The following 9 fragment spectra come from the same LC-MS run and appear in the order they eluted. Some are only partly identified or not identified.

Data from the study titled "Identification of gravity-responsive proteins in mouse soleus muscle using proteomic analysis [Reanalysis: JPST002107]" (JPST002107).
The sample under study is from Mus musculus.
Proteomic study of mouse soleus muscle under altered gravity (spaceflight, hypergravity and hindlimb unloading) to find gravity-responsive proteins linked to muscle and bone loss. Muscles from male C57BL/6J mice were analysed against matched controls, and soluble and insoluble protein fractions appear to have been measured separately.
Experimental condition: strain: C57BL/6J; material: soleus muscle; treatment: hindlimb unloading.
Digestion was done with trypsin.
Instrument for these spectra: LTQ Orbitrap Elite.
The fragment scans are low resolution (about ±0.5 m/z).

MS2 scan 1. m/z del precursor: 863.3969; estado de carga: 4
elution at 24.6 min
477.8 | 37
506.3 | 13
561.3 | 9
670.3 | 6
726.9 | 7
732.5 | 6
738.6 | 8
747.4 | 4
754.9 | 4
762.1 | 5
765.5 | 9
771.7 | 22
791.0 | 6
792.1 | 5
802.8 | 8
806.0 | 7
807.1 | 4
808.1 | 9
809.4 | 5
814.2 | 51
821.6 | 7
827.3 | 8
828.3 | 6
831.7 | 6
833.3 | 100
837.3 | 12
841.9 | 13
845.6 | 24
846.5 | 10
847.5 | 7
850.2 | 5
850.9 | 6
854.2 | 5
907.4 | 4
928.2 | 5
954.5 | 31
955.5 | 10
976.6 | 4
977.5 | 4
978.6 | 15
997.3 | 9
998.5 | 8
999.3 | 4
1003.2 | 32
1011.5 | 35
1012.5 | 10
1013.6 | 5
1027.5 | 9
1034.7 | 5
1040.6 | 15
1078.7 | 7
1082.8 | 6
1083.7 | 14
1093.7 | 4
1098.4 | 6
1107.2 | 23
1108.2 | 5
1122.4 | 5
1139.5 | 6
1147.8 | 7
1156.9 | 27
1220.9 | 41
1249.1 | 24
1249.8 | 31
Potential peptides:
1) GNSGEP(+15.99)GAP(+15.99)GNKGDTGAKGEP(+15.99)GATGVQGPP(+15.99)GPAGEEGK, probability 30%
2) none of these, probability 70%
Measured neutral mass: 3449.558 Da
Peak labels:
477.8 | 37 y10 2+
506.3 | 13 y11 2+
561.3 | 9 n/a
670.3 | 6 y7-NH3
726.9 | 7 n/a
732.5 | 6 n/a
738.6 | 8 n/a
747.4 | 4 n/a
754.9 | 4 n/a
762.1 | 5 n/a
765.5 | 9 n/a
771.7 | 22 b26 3+
791.0 | 6 n/a
792.1 | 5 n/a
802.8 | 8 n/a
806.0 | 7 n/a
807.1 | 4 n/a
808.1 | 9 n/a
809.4 | 5 n/a
814.2 | 51 b27 3+ or b18 2+
821.6 | 7 n/a
827.3 | 8 n/a
828.3 | 6 n/a
831.7 | 6 n/a
833.3 | 100 b28 3+
837.3 | 12 n/a
841.9 | 13 n/a
845.6 | 24 n/a
846.5 | 10 n/a
847.5 | 7 n/a
850.2 | 5 n/a
850.9 | 6 n/a
854.2 | 5 n/a
907.4 | 4 b20 2+
928.2 | 5 n/a
954.5 | 31 y10
955.5 | 10 y10 iso1
976.6 | 4 y21 2+
977.5 | 4 n/a
978.6 | 15 n/a
997.3 | 9 n/a
998.5 | 8 n/a
999.3 | 4 n/a
1003.2 | 32 y33 3+ or y22-H2O 2+
1011.5 | 35 y11
1012.5 | 10 y11 iso1
1013.6 | 5 n/a
1027.5 | 9 n/a
1034.7 | 5 n/a
1040.6 | 15 y23 2+
1078.7 | 7 n/a
1082.8 | 6 n/a
1083.7 | 14 n/a
1093.7 | 4 n/a
1098.4 | 6 b12
1107.2 | 23 b25 2+
1108.2 | 5 n/a
1122.4 | 5 n/a
1139.5 | 6 n/a
1147.8 | 7 n/a
1156.9 | 27 b26 2+
1220.9 | 41 b27 2+
1249.1 | 24 b28 2+
1249.8 | 31 n/a

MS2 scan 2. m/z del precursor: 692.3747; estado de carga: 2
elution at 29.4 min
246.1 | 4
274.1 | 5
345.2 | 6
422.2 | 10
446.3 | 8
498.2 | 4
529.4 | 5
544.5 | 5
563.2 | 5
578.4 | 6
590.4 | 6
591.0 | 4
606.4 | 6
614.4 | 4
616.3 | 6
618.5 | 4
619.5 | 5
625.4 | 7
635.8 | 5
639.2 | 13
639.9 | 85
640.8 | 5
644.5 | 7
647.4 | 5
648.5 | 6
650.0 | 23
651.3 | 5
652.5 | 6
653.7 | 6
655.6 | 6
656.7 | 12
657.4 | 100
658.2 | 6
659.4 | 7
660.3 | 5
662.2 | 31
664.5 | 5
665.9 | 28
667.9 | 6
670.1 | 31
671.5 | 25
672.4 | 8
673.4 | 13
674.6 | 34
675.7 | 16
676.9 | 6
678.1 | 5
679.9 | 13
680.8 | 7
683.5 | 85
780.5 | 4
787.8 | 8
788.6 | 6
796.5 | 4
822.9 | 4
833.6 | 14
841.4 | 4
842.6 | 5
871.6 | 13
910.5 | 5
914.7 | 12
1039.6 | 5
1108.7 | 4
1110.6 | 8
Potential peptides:
1) ATTHEIMGPKK(+43.01)K, probability 25%
2) ATTHEIMGPK(+43.01)KK, probability 20%
3) ATTHEIMGPKKK(+43.01), probability 10%
4) none of these, probability 45%
Measured neutral mass: 1382.735 Da
Peak labels, assuming the first:
246.1 | 4 a3
274.1 | 5 b3
345.2 | 6 n/a
422.2 | 10 n/a
446.3 | 8 y3
498.2 | 4 n/a
529.4 | 5 n/a
544.5 | 5 n/a
563.2 | 5 n/a
578.4 | 6 n/a
590.4 | 6 n/a
591.0 | 4 n/a
606.4 | 6 y10 2+
614.4 | 4 n/a
616.3 | 6 n/a
618.5 | 4 n/a
619.5 | 5 n/a
625.4 | 7 n/a
635.8 | 5 n/a
639.2 | 13 n/a
639.9 | 85 n/a
640.8 | 5 n/a
644.5 | 7 n/a
647.4 | 5 n/a
648.5 | 6 n/a
650.0 | 23 n/a
651.3 | 5 n/a
652.5 | 6 n/a
653.7 | 6 n/a
655.6 | 6 n/a
656.7 | 12 y11 2+
657.4 | 100 n/a
658.2 | 6 n/a
659.4 | 7 n/a
660.3 | 5 n/a
662.2 | 31 n/a
664.5 | 5 n/a
665.9 | 28 n/a
667.9 | 6 n/a
670.1 | 31 n/a
671.5 | 25 n/a
672.4 | 8 n/a
673.4 | 13 n/a
674.6 | 34 n/a
675.7 | 16 n/a
676.9 | 6 n/a
678.1 | 5 n/a
679.9 | 13 n/a
680.8 | 7 n/a
683.5 | 85 precursor-H2O 2+
780.5 | 4 n/a
787.8 | 8 n/a
788.6 | 6 n/a
796.5 | 4 n/a
822.9 | 4 n/a
833.6 | 14 n/a
841.4 | 4 b8
842.6 | 5 n/a
871.6 | 13 n/a
910.5 | 5 n/a
914.7 | 12 n/a
1039.6 | 5 n/a
1108.7 | 4 n/a
1110.6 | 8 y9

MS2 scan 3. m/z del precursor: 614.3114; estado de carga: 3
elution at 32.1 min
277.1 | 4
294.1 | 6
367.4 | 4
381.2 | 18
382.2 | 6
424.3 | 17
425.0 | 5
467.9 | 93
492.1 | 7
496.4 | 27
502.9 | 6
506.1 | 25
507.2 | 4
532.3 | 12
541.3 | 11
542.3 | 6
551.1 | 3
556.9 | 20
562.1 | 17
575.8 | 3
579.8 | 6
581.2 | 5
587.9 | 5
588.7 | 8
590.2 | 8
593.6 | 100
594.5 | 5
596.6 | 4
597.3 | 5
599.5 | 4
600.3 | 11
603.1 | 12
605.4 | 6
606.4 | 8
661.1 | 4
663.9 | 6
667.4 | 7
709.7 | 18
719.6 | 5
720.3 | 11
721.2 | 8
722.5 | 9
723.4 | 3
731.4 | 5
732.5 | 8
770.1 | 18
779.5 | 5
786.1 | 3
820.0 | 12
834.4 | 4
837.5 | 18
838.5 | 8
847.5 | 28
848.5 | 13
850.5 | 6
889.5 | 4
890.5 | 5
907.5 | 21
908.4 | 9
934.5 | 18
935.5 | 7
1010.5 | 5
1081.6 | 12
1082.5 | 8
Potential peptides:
1) VGPP(+15.99)GPSGNAGPP(+15.99)GPP(+15.99)GPVGK, probability 30%
2) none of these, probability 70%
Measured neutral mass: 1839.912 Da
Peak labels:
277.1 | 4 n/a
294.1 | 6 n/a
367.4 | 4 b4
381.2 | 18 n/a
382.2 | 6 n/a
424.3 | 17 b5
425.0 | 5 n/a
467.9 | 93 y10 2+
492.1 | 7 n/a
496.4 | 27 y11 2+
502.9 | 6 b12 2+
506.1 | 25 n/a
507.2 | 4 n/a
532.3 | 12 n/a
541.3 | 11 n/a
542.3 | 6 n/a
551.1 | 3 n/a
556.9 | 20 n/a
562.1 | 17 n/a
575.8 | 3 n/a
579.8 | 6 n/a
581.2 | 5 n/a
587.9 | 5 b14 2+
588.7 | 8 n/a
590.2 | 8 b7-H2O
593.6 | 100 n/a
594.5 | 5 n/a
596.6 | 4 n/a
597.3 | 5 n/a
599.5 | 4 n/a
600.3 | 11 n/a
603.1 | 12 n/a
605.4 | 6 n/a
606.4 | 8 n/a
661.1 | 4 y15 2+
663.9 | 6 n/a
667.4 | 7 y7
709.7 | 18 y16 2+
719.6 | 5 n/a
720.3 | 11 n/a
721.2 | 8 n/a
722.5 | 9 n/a
723.4 | 3 n/a
731.4 | 5 n/a
732.5 | 8 n/a
770.1 | 18 b18 2+
779.5 | 5 b9
786.1 | 3 n/a
820.0 | 12 n/a
834.4 | 4 n/a
837.5 | 18 y9
838.5 | 8 y9 iso1
847.5 | 28 n/a
848.5 | 13 n/a
850.5 | 6 b10
889.5 | 4 b11-H2O
890.5 | 5 n/a
907.5 | 21 b11
908.4 | 9 b11 iso1
934.5 | 18 y10
935.5 | 7 y10 iso1
1010.5 | 5 n/a
1081.6 | 12 n/a
1082.5 | 8 n/a

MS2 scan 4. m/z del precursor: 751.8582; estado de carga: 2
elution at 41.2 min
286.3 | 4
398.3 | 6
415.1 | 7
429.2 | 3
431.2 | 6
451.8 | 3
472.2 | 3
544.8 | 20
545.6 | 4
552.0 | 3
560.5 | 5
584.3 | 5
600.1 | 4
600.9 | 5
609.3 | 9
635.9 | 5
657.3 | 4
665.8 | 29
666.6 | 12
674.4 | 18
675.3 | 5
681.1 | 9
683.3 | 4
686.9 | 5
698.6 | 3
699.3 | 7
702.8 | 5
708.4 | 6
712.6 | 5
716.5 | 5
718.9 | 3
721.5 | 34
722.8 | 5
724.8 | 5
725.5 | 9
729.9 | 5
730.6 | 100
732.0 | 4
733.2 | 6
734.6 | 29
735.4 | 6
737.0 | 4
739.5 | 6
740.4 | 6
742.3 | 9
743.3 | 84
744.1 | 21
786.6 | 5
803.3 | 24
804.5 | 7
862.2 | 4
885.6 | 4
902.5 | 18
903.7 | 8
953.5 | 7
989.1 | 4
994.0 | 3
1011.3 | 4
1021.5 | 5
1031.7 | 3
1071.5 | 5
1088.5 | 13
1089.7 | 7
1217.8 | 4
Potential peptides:
1) (+43.01)-ELEGEVENEQKR, probability 90%
Monoisotopic mass: 1501.7009 Da
Precursor error: +0.7 ppm
Backbone bonds with an ion: 9 of 11
Measured neutral mass: 1501.702 Da
Residues the ladder does not order: Q10-R12
Peak labels:
286.3 | 4 n/a
398.3 | 6 n/a
415.1 | 7 b3
429.2 | 3 n/a
431.2 | 6 y3
451.8 | 3 n/a
472.2 | 3 b4
544.8 | 20 y9 2+
545.6 | 4 n/a
552.0 | 3 n/a
560.5 | 5 y4
584.3 | 5 n/a
600.1 | 4 n/a
600.9 | 5 n/a
609.3 | 9 y10 2+
635.9 | 5 n/a
657.3 | 4 n/a
665.8 | 29 y11 2+
666.6 | 12 n/a
674.4 | 18 y5
675.3 | 5 y5 iso1
681.1 | 9 n/a
683.3 | 4 n/a
686.9 | 5 n/a
698.6 | 3 n/a
699.3 | 7 n/a
702.8 | 5 n/a
708.4 | 6 n/a
712.6 | 5 n/a
716.5 | 5 n/a
718.9 | 3 n/a
721.5 | 34 n/a
722.8 | 5 n/a
724.8 | 5 n/a
725.5 | 9 n/a
729.9 | 5 n/a
730.6 | 100 n/a
732.0 | 4 n/a
733.2 | 6 n/a
734.6 | 29 n/a
735.4 | 6 n/a
737.0 | 4 n/a
739.5 | 6 n/a
740.4 | 6 n/a
742.3 | 9 n/a
743.3 | 84 precursor-H2O 2+
744.1 | 21 n/a
786.6 | 5 n/a
803.3 | 24 y6
804.5 | 7 n/a
862.2 | 4 n/a
885.6 | 4 n/a
902.5 | 18 y7
903.7 | 8 y7 iso1
953.5 | 7 n/a
989.1 | 4 n/a
994.0 | 3 n/a
1011.3 | 4 n/a
1021.5 | 5 n/a
1031.7 | 3 y8
1071.5 | 5 y9-NH3
1088.5 | 13 y9
1089.7 | 7 y9 iso1
1217.8 | 4 n/a

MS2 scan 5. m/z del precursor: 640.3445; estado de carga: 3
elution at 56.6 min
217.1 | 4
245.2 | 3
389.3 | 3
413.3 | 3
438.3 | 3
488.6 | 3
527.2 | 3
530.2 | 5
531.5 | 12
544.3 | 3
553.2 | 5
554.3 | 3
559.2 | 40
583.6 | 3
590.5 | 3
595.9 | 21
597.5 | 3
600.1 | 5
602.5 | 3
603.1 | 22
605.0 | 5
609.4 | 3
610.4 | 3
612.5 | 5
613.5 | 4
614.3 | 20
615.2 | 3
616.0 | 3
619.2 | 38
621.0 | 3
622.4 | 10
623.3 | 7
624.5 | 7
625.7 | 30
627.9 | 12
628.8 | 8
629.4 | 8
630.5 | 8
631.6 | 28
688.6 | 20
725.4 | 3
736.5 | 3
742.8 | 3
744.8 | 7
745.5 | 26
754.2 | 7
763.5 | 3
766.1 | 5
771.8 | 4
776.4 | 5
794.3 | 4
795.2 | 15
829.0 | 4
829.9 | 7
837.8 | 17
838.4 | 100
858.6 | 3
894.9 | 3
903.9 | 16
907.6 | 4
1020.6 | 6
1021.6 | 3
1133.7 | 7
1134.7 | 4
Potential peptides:
1) IMSVIK(+57.02)EWGTGRDTLR, probability 50%
2) IMSVIKE(+57.02)WGTGRDTLR, probability 20%
3) none of these, probability 30%
Measured neutral mass: 1918.012 Da
Peak labels, assuming the first:
217.1 | 4 a2
245.2 | 3 b2
389.3 | 3 y3
413.3 | 3 b4-H2O
438.3 | 3 y8 2+
488.6 | 3 n/a
527.2 | 3 n/a
530.2 | 5 n/a
531.5 | 12 y9 2+
544.3 | 3 b5
553.2 | 5 n/a
554.3 | 3 n/a
559.2 | 40 y14 3+
583.6 | 3 n/a
590.5 | 3 n/a
595.9 | 21 y10 2+
597.5 | 3 n/a
600.1 | 5 n/a
602.5 | 3 n/a
603.1 | 22 y15 3+
605.0 | 5 n/a
609.4 | 3 n/a
610.4 | 3 n/a
612.5 | 5 n/a
613.5 | 4 n/a
614.3 | 20 n/a
615.2 | 3 n/a
616.0 | 3 n/a
619.2 | 38 n/a
621.0 | 3 n/a
622.4 | 10 n/a
623.3 | 7 n/a
624.5 | 7 n/a
625.7 | 30 n/a
627.9 | 12 n/a
628.8 | 8 n/a
629.4 | 8 n/a
630.5 | 8 b11 2+
631.6 | 28 n/a
688.6 | 20 y11 2+
725.4 | 3 n/a
736.5 | 3 n/a
742.8 | 3 n/a
744.8 | 7 n/a
745.5 | 26 n/a
754.2 | 7 n/a
763.5 | 3 n/a
766.1 | 5 b13 2+
771.8 | 4 n/a
776.4 | 5 n/a
794.3 | 4 n/a
795.2 | 15 n/a
829.0 | 4 n/a
829.9 | 7 n/a
837.8 | 17 n/a
838.4 | 100 y14 2+
858.6 | 3 b7
894.9 | 3 n/a
903.9 | 16 y15 2+
907.6 | 4 n/a
1020.6 | 6 n/a
1021.6 | 3 n/a
1133.7 | 7 n/a
1134.7 | 4 n/a

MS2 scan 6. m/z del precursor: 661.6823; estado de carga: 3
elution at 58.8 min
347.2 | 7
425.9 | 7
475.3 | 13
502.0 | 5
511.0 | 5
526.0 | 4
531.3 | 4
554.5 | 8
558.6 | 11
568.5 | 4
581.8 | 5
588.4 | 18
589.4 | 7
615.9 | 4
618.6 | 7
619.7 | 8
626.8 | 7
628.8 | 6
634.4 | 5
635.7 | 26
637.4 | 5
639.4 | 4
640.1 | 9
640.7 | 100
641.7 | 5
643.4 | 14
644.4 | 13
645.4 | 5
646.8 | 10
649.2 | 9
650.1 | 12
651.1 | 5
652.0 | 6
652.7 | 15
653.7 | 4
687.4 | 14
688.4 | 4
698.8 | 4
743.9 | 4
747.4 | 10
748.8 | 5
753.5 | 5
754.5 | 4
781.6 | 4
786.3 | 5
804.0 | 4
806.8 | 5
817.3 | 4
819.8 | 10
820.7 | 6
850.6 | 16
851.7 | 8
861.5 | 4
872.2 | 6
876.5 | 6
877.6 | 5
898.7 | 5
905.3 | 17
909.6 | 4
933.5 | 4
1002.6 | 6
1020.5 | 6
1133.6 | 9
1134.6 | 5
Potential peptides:
1) (+57.02)-RLGFSEEGSLYVLKGDR, probability 50%
2) RLGFSE(+57.02)EGSLYVLKGDR, probability 10%
3) none of these, probability 40%
Measured neutral mass: 1982.025 Da
Peak labels, assuming the first:
347.2 | 7 y3
425.9 | 7 n/a
475.3 | 13 y4
502.0 | 5 n/a
511.0 | 5 n/a
526.0 | 4 n/a
531.3 | 4 b4
554.5 | 8 y10 2+
558.6 | 11 n/a
568.5 | 4 n/a
581.8 | 5 n/a
588.4 | 18 y5
589.4 | 7 y5 iso1
615.9 | 4 n/a
618.6 | 7 n/a
619.7 | 8 n/a
626.8 | 7 n/a
628.8 | 6 n/a
634.4 | 5 n/a
635.7 | 26 n/a
637.4 | 5 n/a
639.4 | 4 n/a
640.1 | 9 b11-H2O 2+
640.7 | 100 b11-NH3 2+
641.7 | 5 n/a
643.4 | 14 n/a
644.4 | 13 n/a
645.4 | 5 n/a
646.8 | 10 n/a
649.2 | 9 b11 2+
650.1 | 12 n/a
651.1 | 5 n/a
652.0 | 6 n/a
652.7 | 15 n/a
653.7 | 4 n/a
687.4 | 14 y6
688.4 | 4 y6 iso1
698.8 | 4 n/a
743.9 | 4 n/a
747.4 | 10 b6
748.8 | 5 n/a
753.5 | 5 n/a
754.5 | 4 n/a
781.6 | 4 n/a
786.3 | 5 n/a
804.0 | 4 n/a
806.8 | 5 n/a
817.3 | 4 n/a
819.8 | 10 n/a
820.7 | 6 n/a
850.6 | 16 y7
851.7 | 8 y7 iso1
861.5 | 4 n/a
872.2 | 6 n/a
876.5 | 6 n/a
877.6 | 5 n/a
898.7 | 5 n/a
905.3 | 17 b16 2+
909.6 | 4 n/a
933.5 | 4 b8
1002.6 | 6 n/a
1020.5 | 6 b9
1133.6 | 9 b10
1134.6 | 5 b10 iso1

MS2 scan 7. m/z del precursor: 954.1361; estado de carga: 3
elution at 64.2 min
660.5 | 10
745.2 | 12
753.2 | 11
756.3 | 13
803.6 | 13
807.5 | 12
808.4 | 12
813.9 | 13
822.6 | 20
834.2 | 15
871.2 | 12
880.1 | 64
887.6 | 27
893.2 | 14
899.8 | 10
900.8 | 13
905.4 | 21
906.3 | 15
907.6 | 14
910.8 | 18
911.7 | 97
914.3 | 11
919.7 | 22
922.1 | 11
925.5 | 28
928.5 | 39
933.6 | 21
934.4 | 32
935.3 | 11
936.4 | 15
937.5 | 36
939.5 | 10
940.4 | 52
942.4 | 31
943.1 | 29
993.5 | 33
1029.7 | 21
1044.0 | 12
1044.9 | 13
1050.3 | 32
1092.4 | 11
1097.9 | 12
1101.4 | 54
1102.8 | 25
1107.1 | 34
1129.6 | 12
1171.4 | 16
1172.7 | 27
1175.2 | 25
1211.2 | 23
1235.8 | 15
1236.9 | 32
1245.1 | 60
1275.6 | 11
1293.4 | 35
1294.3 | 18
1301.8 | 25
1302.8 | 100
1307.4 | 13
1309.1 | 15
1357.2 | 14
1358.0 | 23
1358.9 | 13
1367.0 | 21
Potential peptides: unknown
Measured neutral mass: 2859.386 Da

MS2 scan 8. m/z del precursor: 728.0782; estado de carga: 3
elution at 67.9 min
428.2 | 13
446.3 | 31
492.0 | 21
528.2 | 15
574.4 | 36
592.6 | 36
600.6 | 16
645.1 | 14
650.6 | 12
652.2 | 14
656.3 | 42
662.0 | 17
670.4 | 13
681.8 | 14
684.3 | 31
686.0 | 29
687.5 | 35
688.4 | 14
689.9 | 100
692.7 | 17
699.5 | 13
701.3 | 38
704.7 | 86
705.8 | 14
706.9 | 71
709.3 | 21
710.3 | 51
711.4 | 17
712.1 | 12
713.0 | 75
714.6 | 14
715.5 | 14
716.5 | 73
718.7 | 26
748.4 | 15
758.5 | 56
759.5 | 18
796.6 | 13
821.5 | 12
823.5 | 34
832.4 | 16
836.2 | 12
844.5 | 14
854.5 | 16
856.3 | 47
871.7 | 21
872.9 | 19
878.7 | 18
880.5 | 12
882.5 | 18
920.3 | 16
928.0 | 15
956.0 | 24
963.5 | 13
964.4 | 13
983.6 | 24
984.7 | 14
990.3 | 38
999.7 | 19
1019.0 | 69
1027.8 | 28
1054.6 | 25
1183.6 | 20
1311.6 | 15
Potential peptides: unknown
Measured neutral mass: 2181.213 Da

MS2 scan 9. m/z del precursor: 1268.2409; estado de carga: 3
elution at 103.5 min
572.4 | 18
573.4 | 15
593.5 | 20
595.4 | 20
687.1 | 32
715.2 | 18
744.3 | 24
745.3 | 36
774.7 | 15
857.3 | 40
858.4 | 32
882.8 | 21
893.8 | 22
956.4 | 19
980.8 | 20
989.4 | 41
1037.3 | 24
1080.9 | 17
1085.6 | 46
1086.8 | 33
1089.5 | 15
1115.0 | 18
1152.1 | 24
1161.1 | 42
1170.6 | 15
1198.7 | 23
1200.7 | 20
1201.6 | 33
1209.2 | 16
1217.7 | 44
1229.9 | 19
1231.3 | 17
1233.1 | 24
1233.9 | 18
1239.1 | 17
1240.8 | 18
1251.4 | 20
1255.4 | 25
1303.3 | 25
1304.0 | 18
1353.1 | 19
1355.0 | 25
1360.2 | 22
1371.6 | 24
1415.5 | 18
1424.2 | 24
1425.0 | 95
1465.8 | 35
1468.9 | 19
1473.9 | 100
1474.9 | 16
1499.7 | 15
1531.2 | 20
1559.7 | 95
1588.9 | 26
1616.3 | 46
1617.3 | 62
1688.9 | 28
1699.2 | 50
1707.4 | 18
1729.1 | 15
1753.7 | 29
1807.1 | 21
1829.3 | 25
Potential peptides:
1) C(+57.02)HQ(-17.03)YDGLVELATIC(+57.02)ALC(+57.02)NDSALDYNEAKGVYEK, probability 35%
2) none of these, probability 65%
Measured neutral mass: 3801.701 Da
Peak labels:
572.4 | 18 b4
573.4 | 15 n/a
593.5 | 20 n/a
595.4 | 20 y5
687.1 | 32 b5
715.2 | 18 n/a
744.3 | 24 b6
745.3 | 36 n/a
774.7 | 15 n/a
857.3 | 40 b7
858.4 | 32 n/a
882.8 | 21 n/a
893.8 | 22 n/a
956.4 | 19 b8
980.8 | 20 n/a
989.4 | 41 n/a
1037.3 | 24 n/a
1080.9 | 17 y19 2+
1085.6 | 46 b9
1086.8 | 33 b9 iso1
1089.5 | 15 b29 3+
1115.0 | 18 n/a
1152.1 | 24 n/a
1161.1 | 42 n/a
1170.6 | 15 n/a
1198.7 | 23 b10
1200.7 | 20 y10
1201.6 | 33 n/a
1209.2 | 16 n/a
1217.7 | 44 n/a
1229.9 | 19 n/a
1231.3 | 17 n/a
1233.1 | 24 n/a
1233.9 | 18 n/a
1239.1 | 17 n/a
1240.8 | 18 n/a
1251.4 | 20 n/a
1255.4 | 25 n/a
1303.3 | 25 y23 2+
1304.0 | 18 n/a
1353.1 | 19 n/a
1355.0 | 25 n/a
1360.2 | 22 n/a
1371.6 | 24 n/a
1415.5 | 18 n/a
1424.2 | 24 y25 2+
1425.0 | 95 n/a
1465.8 | 35 b13-H2O
1468.9 | 19 n/a
1473.9 | 100 y26 2+
1474.9 | 16 n/a
1499.7 | 15 y13
1531.2 | 20 n/a
1559.7 | 95 n/a
1588.9 | 26 n/a
1616.3 | 46 y29 2+
1617.3 | 62 n/a
1688.9 | 28 y30-H2O 2+
1699.2 | 50 n/a
1707.4 | 18 n/a
1729.1 | 15 n/a
1753.7 | 29 y31 2+
1807.1 | 21 n/a
1829.3 | 25 n/a